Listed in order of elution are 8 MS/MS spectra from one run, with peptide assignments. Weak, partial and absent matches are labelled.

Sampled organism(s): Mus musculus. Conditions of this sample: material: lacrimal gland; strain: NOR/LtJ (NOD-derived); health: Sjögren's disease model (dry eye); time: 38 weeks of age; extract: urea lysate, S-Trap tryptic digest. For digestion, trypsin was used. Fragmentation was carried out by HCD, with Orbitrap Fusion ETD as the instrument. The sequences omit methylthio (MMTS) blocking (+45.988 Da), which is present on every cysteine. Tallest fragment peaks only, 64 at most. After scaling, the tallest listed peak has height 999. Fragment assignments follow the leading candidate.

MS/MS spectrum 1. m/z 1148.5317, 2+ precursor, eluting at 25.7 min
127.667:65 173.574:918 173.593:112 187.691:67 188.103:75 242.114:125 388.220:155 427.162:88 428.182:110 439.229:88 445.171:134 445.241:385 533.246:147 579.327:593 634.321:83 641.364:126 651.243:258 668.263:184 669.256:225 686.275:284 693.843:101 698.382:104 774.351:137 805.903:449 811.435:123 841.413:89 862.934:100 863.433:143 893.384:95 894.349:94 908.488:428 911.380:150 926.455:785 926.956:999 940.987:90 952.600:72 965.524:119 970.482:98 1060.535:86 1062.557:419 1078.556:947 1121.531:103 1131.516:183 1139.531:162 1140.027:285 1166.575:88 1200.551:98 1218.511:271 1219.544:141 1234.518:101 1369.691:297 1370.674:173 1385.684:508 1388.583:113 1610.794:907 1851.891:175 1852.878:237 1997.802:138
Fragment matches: {"y21^2+i": 926.956, "y12": 1078.556, "y18": 1610.794, "y21^2": 926.455, "y15": 1385.684, "y18^2": 805.903, "y10": 908.488, "y5": 445.241, "p-NH3^2": 1140.027, "b8": 686.275, "b14": 1218.511, "b8-NH3": 669.256, "b8-H2O": 668.263, "y21": 1851.891, "p-H2O^2": 1139.531, "y4": 388.220, "b11": 911.380, "int(PGAP(ox)GH)": 533.246, "b5": 445.171, "y7": 641.364, "int(P(ox)GA)": 242.114, "y9": 811.435, "b16": 1388.583, "y8": 698.382, "b11-H2O": 893.384, "b11-NH3": 894.349, "y19^2": 841.413, "b5-H2O": 427.162, "y12-H2O": 1060.535}
Candidate peptides:
1. GENGSP(ox)GAPGAP(ox)GHP(ox)GPP(ox)GPVGPSGK | 0.40

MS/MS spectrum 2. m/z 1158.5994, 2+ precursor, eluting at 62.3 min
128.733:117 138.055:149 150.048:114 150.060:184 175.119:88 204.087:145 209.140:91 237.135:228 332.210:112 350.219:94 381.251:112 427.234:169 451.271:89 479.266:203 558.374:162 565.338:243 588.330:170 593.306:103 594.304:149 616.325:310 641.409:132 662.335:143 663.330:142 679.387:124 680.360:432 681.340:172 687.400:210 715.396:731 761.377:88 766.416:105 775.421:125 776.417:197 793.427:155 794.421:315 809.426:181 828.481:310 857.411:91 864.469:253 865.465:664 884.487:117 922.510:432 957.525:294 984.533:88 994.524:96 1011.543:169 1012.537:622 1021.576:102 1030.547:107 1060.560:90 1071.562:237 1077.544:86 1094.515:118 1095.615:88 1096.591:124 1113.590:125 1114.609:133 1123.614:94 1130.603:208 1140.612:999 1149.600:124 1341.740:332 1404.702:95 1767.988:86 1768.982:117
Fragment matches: {"y14": 1341.740, "p-NH3^2": 1149.600, "y18^2": 884.487, "b4-H2O": 381.251, "y11": 1060.560}
Candidate peptides:
1. VLSVCPSNKPAIVEAGGMQALGK via the M+1 peak | 0.50
2. LIHELEEERHLRLQSEER | 0.15
Another sequence also explains some of the peaks.

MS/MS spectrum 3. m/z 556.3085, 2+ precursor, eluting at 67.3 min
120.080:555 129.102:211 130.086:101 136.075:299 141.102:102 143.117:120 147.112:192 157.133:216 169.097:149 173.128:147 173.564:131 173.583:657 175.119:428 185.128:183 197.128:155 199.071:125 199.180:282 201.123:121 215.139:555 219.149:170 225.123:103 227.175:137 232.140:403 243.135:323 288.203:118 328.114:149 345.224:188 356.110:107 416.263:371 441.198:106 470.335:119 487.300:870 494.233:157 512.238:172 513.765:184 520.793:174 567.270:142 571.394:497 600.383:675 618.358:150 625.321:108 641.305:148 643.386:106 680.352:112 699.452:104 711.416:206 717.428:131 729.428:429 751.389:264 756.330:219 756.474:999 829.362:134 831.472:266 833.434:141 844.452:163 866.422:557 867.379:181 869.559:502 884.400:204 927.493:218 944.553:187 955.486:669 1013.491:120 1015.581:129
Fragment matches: {"y5": 487.300, "y6": 600.383, "y7": 729.428, "y1": 175.119, "y2": 232.140, "y4": 416.263, "y9": 927.493, "a2": 157.133, "y7-H2O": 711.416, "y3": 345.224, "b2": 185.128, "y10^2": 520.793, "b5": 512.238, "y8": 844.452, "int(T(-h2o)DE)": 328.114, "b6": 625.321, "int(LT(-h2o)DE)": 441.198}
Candidate peptides:
1. ALT(-h2o)DELAALGR | 0.90
Precursor mass error: -0.8 ppm | Bonds covered: 10 of 10 | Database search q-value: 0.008 | Organism: Mus musculus

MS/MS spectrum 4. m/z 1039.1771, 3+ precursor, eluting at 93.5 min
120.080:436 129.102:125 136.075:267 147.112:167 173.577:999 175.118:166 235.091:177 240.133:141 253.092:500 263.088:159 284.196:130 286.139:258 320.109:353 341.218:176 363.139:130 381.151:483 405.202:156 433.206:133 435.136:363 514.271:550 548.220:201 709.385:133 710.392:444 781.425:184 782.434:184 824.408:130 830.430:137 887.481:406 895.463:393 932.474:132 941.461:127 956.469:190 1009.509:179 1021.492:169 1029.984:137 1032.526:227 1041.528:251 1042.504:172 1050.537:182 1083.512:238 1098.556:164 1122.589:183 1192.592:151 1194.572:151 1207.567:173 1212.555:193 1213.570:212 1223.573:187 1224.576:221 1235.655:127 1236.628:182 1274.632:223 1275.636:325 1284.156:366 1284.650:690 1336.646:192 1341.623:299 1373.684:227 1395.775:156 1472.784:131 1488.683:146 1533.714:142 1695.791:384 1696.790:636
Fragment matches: {"y24^2+i": 1284.650, "y5": 514.271, "y7": 710.392, "imm(F)": 120.080, "y9": 895.463, "y24^2": 1284.156, "int(CGLD)": 435.136, "b3": 320.109, "y24-NH3^2": 1275.636, "imm(Y)": 136.075, "int(GLD)": 286.139, "y19^2": 1041.528, "y13": 1373.684, "y10": 1032.526, "y12": 1274.632, "b5": 548.220, "y17^2": 956.469, "y8+i": 782.434, "y8": 781.425, "a2": 235.091, "y1": 175.118, "b2": 263.088, "b22-NH3^2": 1194.572, "y26^3": 932.474, "y14": 1472.784, "int(LGI)": 284.196}
Candidate peptides:
1. ICGLDPSSTLGIYFEVVNQHNAPVPQGGR via the M+1 peak | 0.99
Bonds covered: 14 of 28 | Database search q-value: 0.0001 | Organism: Mus musculus

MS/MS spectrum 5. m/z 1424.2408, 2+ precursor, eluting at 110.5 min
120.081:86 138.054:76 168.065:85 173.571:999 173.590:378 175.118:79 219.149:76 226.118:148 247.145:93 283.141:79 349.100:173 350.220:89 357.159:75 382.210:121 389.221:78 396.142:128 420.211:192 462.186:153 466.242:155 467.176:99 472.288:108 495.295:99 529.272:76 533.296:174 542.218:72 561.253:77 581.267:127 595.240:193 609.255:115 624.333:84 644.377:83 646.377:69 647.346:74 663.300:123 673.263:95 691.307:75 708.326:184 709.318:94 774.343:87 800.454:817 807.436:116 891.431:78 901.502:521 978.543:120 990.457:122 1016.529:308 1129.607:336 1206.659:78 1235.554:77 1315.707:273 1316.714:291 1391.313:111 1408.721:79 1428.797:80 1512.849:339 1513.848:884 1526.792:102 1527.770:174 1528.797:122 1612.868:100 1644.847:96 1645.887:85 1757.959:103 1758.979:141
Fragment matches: {"y8": 800.454, "y9": 901.502, "y11": 1129.607, "y10": 1016.529, "y13+i": 1316.714, "y13": 1315.707, "b5": 595.240, "y4": 420.211, "b6": 708.326, "y5": 533.296, "int(CAQ)": 349.100, "int(CAQL)": 462.186, "b3": 396.142, "b9": 990.457, "int(PNAV)": 382.210, "y17": 1757.959, "b4": 467.176, "int(PNAVL)": 495.295, "b2": 247.145, "imm(F)": 120.081, "int(PNAVLE)": 624.333, "y14": 1428.797, "int(PNA)": 283.141, "a2": 219.149, "y6": 646.377}
Candidate peptides:
1. FVCAQLPNAVLESISVIDTPGILSGEK via the M+1 peak | 0.99
Bonds covered: 16 of 26 | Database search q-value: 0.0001 | Organism: Mus musculus

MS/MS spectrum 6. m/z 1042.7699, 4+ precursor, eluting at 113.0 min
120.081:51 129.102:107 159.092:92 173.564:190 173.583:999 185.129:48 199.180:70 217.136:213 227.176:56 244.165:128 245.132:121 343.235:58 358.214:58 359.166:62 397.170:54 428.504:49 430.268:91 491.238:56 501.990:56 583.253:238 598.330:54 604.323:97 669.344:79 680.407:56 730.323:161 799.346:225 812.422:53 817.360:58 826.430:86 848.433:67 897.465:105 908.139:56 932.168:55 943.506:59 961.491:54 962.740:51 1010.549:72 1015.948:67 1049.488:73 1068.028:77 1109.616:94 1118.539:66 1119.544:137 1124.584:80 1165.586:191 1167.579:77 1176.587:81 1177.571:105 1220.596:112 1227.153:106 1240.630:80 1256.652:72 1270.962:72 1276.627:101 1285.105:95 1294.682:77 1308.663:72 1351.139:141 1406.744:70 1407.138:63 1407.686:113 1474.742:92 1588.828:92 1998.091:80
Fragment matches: {"y21^2": 1220.596, "y1-H2O": 129.102, "b8": 897.465, "y22^2": 1285.105, "y12": 1474.742, "y4": 430.268, "b7": 826.430, "b10": 1124.584, "y10": 1240.630, "y18^2": 1068.028, "b9": 1010.549, "a2": 199.180, "y3": 343.235, "b2": 227.176, "y6": 680.407, "b5": 598.330, "imm(F)": 120.081}
Candidate peptides:
1. LIQQDIDALNTELMESSMTDMSILSFFEHFHISPVK via the M+1 peak | 0.85
Bonds covered: 14 of 35 | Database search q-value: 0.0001 | Organism: Mus musculus

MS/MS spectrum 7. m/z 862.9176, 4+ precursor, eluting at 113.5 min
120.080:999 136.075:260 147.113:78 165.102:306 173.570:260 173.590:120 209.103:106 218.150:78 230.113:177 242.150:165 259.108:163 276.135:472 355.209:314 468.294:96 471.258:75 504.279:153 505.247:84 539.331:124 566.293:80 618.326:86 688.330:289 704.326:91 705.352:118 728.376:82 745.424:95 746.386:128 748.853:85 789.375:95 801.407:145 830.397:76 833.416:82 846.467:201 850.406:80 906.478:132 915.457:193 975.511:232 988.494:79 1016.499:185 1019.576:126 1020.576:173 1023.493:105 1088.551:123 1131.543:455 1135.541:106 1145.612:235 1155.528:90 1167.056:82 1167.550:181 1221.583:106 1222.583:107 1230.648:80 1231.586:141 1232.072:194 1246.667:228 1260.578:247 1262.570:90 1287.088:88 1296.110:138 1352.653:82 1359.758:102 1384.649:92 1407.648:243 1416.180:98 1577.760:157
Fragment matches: {"imm(F)": 120.080, "b2": 276.135, "y10": 1131.543, "y3": 355.209, "y6": 688.330, "imm(Y)": 136.075, "y11": 1260.578, "y12": 1407.648, "y8": 915.457, "y9": 1016.499, "y21^2+i": 1167.550, "y6^3": 230.113, "int(LQ)": 242.150, "b2-NH3": 259.108, "y14": 1577.760, "y7": 801.407, "y22^2": 1231.586, "b8": 746.386, "y5": 539.331, "y22-H2O^2": 1222.583, "int(HA)": 209.103, "y26^2": 1416.180, "y4": 468.294, "y14^2": 789.375, "y12^2": 704.326, "y23-NH3^2": 1287.088, "b6": 618.326, "b5": 505.247, "y21^2": 1167.056, "b8-H2O": 728.376, "y2": 218.150, "y1": 147.113, "y15-NH3^2": 830.397}
Candidate peptides:
1. FQSAAIGALQEASEAYLVGLFEDTNLCAIHAK, carrying a sodium ion in place of a proton (+21.982 Da) at an undetermined site | 0.90

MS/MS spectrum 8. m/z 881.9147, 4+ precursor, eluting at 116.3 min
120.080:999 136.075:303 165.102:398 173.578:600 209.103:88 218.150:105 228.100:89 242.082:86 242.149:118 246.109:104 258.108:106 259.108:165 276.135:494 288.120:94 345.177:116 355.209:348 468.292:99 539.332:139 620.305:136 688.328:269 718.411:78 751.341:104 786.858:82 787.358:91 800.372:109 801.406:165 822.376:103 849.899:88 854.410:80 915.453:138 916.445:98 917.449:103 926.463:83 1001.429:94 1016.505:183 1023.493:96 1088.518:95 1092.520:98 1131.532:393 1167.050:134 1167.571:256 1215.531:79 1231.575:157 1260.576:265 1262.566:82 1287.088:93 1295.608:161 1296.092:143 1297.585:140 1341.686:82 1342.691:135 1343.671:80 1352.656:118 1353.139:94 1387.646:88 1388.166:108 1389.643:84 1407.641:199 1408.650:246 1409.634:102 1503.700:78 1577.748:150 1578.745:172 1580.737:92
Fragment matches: no assignments
Candidate peptides: not identified